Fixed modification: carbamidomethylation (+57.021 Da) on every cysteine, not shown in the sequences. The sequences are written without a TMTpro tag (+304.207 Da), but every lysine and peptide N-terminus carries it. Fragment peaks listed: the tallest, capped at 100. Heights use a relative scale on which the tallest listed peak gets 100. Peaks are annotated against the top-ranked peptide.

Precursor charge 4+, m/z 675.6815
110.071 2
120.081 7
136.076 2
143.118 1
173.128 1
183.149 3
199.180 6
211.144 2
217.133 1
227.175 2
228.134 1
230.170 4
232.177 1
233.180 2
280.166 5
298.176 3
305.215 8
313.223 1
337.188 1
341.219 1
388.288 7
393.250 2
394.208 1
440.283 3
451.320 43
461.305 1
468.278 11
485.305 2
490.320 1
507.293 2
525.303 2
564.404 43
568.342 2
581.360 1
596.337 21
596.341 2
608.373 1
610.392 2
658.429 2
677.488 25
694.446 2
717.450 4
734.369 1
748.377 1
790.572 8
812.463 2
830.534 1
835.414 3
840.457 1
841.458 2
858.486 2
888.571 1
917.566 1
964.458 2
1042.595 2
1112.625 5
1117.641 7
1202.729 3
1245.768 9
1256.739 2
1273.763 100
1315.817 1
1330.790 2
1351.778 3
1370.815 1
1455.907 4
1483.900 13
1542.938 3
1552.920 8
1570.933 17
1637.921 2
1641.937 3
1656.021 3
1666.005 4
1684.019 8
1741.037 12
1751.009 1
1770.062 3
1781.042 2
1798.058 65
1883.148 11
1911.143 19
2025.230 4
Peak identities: 451.32: y1 | 564.40: y2 | 677.49: y3 | 790.57: y4 | 468.28: b1 | 596.34: b2 | 840.46: b4 | 440.28: a1 | 568.34: a2 | 812.46: a4 | 228.13: internal IGG | 280.17: internal PLS-H2O | 298.18: internal PLS | 341.22: internal IGGI | 525.30: internal PLSIGG | 120.08: imm F | 136.08: imm Y | 305.22: whole tag
ID: YQPFKPLSIGGIIILK (strong, 90%)
Formula: C112[13C]21H218N22[15N]6O29; Precursor mass error: -0.1 ppm; Intensity explained: 32%; Cleavages seen: 7 of 15; Source protein: 26S proteasome non-ATPase regulatory subunit 1 (Psmd1, O88761); Position in protein: 900-915; Order taken from the database: P3-F4, K5-I12

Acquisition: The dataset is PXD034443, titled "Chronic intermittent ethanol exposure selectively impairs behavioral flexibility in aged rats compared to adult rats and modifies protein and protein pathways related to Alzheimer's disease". The biological material was derived from Rattus norvegicus. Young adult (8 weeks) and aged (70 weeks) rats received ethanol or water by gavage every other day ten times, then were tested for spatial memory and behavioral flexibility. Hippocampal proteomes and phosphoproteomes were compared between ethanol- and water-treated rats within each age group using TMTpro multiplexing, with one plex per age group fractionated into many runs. Conditions of this sample: material: hippocampus; time: young adult (8 weeks old at start); tmt mix: ethanol gavage and water gavage rats; fraction: 9. Protease for the digest: trypsin. Source instrument: Q Exactive HF.